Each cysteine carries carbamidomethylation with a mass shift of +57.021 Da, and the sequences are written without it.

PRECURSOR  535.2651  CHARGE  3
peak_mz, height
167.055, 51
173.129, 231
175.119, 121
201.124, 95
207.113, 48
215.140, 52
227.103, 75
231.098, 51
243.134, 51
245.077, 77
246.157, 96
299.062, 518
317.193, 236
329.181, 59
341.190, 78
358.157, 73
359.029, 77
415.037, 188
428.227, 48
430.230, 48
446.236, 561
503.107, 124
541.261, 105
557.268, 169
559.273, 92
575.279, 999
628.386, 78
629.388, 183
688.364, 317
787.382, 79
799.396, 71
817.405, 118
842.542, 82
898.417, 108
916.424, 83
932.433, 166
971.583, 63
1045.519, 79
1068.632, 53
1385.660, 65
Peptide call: SLQTELDELEEAAR (secure)
PTMs: none; Matched intensity: 71%; Bond coverage: 12 of 13; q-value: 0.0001; Taxon: Trichoplusia ni; Measured neutral mass: 1602.773 Da; Residues the ladder does not order: S1-L2
Annotation: 175.119 (y_1+ +R); 246.157 (y_2+ +A); 317.193 (y_3+ +A); 446.236 (y_4+ +E); 575.279 (y_5+ +E); 688.364 (y_6+ +L); 817.405 (y_7+ +E); 932.433 (y_8+ +D); 1045.519 (y_9+ +L); 201.124 (b_2+ +SL); 329.181 (b_3+ +Q); 430.230 (b_4+ +T); 559.273 (b_5+ +E); 787.382 (b_7+ +LD); 916.424 (b_8+ +E); 428.227 (y_4-H2O+); 557.268 (y_5-H2O+); 799.396 (y_7-H2O+); 1385.660 (y_12-H2O+); 541.261 (b_5-H2O+); 898.417 (b_8-H2O+); 173.129 (a_2+); 215.140 (internal EL-CO); 231.098 (internal TE); 243.134 (internal EL); 245.077 (internal DE)

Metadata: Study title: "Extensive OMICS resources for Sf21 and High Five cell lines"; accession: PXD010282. Species listed for the study: Spodoptera frugiperda and Trichoplusia ni. Sample conditions: strain: High Five; material: cells; extract: tryptic peptides, high pH reversed-phase prefractionated; method: MaxQuant Andromeda peak list, HCD FTMS. The protease used was trypsin. Note that fragments of known charge are reported as if singly charged.